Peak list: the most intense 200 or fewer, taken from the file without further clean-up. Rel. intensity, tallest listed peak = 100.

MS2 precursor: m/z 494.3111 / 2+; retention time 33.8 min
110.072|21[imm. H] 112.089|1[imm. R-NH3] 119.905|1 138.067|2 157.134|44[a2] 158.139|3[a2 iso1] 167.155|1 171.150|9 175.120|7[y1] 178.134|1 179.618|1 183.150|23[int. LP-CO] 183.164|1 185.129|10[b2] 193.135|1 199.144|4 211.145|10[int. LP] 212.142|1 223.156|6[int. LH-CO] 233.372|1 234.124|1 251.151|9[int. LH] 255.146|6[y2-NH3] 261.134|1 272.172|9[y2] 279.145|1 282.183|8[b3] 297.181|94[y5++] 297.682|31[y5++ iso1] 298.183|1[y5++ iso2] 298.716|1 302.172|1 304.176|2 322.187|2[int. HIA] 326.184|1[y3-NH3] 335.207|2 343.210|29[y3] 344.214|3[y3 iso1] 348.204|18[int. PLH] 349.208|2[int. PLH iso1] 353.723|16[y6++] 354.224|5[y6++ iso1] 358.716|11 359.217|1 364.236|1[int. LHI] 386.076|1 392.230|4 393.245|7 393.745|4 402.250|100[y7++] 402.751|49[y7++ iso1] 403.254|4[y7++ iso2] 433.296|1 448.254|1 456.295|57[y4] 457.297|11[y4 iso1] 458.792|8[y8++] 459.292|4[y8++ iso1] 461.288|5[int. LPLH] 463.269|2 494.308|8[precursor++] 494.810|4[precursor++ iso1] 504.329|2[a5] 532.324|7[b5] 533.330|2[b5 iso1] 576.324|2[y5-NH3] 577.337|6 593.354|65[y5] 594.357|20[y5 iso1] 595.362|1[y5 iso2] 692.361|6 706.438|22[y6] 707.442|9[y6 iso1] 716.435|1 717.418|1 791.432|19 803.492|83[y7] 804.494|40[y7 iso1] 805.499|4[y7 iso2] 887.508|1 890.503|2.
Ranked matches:
1. ALPLHIAPR (confidence 99%)
Molecular formula: C46H78N14O10 | Precursor mass error: +5.2 ppm | Bond coverage: 8 of 8 | Protein match: E3 ubiquitin-protein ligase ZNRF1 (ZNRF1, Q8ND25) | Residues: 127-135 | Protein's organism: Homo sapiens | Neutral mass: 986.608 Da | Order taken from the database: none

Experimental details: Sample organism: Homo sapiens. Fragmentation = HCD.